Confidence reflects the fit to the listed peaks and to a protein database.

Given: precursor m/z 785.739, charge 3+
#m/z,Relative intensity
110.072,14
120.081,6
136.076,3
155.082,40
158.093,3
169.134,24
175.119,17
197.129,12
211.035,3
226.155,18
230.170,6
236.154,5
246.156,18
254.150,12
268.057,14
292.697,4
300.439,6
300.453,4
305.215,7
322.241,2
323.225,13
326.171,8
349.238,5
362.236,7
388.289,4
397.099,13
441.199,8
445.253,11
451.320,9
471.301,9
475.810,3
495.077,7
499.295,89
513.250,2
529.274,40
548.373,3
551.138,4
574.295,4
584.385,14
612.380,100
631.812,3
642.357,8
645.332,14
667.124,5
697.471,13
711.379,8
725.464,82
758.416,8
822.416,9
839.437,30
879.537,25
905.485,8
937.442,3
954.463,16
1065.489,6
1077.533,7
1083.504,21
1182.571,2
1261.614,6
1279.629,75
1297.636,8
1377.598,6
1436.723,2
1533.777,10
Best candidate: [+304.2071]-GHLLPGVPVEDQS[+79.9663]LPGEAR
Chance of being right: 99%
PTMs: a TMTpro tag on the N-terminus and phosphorylation on S13 | Elemental formula: C94[13C]7H165N26[15N]2O34P | Monoisotopic mass: 2354.1956 Da | Explained intensity: 75% | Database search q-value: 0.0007 | Protein match: Isoform 4 of Microtubule-associated protein 4 (MAP4, P27816-4) | Observed mass: 2354.195 Da | Order not fixed by the main ion series: P5-G6, P8-S13, P15-E17
Peaks accounted for: y1+ +R (175.12); y2+ +A (246.16); y5+ +PGE (529.27); y6+ +L (642.36); y12+ (1377.60); b1+ +[+304.2071]-G (362.24); b2+ +H (499.30); b3+ +L (612.38); b4+ +L (725.46); b6+ +PG (879.54); y1-NH3+ (158.09); y7-H3PO4+ (711.38); y8-H3PO4+ (839.44); y9-H3PO4+ (954.46); y10-H3PO4+ (1083.50); y11-H3PO4+ (1182.57); y12-H3PO4+ (1279.63); a2+ (471.30); a3+ (584.39); a4+ (697.47); int. PG (155.08); int. VP-CO (169.13); int. VP (197.13); int. PGV (254.15); int. PVE (326.17); int. PVED (441.20); H immonium (110.07); tag ion (305.22)

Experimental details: The sample was prepared from Homo sapiens. The sample: material: left ventricular myocardium. Digestion protease: trypsin. Source instrument: Q Exactive HF-X. The peak lists were processed by MaxQuant, which moves fragments of known charge to their 1+ m/z.